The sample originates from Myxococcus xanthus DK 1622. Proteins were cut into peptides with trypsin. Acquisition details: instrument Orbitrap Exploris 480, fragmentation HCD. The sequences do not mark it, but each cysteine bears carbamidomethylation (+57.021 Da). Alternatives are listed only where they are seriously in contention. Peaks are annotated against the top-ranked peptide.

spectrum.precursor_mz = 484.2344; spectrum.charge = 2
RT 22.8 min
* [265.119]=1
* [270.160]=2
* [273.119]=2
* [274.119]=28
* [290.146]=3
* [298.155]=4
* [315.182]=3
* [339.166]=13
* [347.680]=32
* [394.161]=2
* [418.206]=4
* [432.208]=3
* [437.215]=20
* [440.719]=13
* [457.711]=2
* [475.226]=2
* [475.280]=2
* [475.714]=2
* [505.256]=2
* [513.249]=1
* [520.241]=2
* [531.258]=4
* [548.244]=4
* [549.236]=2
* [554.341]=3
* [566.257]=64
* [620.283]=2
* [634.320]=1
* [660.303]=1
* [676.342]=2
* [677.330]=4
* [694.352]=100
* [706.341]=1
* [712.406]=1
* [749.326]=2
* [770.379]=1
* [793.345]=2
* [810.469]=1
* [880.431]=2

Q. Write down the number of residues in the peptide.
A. The peptide has 7 residues.

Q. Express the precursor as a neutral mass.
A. 966.454 Da, the result of (m/z minus 1.00728) times 2.

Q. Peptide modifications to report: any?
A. No, nothing to report.

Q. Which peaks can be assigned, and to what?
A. {"290.146": "y(2)", "437.215": "y(3)", "566.257": "y(4)", "694.352": "y(5)", "347.680": "y(5)^2", "880.431": "y(6)", "440.719": "y(6)^2", "274.119": "b(2)", "531.258": "b(4)", "793.345": "b(6)", "273.119": "y(2)-17", "548.244": "y(4)-18", "549.236": "y(4)-17", "676.342": "y(5)-18", "677.330": "y(5)-17", "339.166": "y(5)-17^2", "432.208": "y(6)-17^2", "513.249": "b(4)-18", "475.226": "p-18^2", "315.182": "internal WK", "520.241": "internal KEFD"}

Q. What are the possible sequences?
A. SWKEFDR (99%)

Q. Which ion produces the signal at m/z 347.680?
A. Assignment for m/z 347.680: y(5)^2, i.e. the last 5 residues (KEFDR), charge 2+.